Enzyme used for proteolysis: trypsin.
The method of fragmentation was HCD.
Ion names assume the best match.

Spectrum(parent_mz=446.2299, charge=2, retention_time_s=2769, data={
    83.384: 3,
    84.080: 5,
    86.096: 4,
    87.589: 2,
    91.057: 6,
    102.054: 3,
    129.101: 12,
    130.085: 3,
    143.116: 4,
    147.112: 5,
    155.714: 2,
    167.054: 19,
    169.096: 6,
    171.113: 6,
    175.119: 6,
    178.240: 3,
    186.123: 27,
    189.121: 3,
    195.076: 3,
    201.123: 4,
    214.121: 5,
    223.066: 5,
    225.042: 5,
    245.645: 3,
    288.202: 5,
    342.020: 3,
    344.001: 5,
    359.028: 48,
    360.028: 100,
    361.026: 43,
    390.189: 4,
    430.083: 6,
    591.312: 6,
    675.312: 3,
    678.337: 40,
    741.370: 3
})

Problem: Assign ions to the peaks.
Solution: 175.12 is y1+ +R, 288.20 is y2+ +I, 591.31 is y5+ +SSE, 678.34 is y6+ +S, 214.12 is b2+ +NV, 186.12 is a2+, 86.10 is immonium L/I, 102.05 is immonium E

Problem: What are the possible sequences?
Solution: NVSSSEIR - fairly confident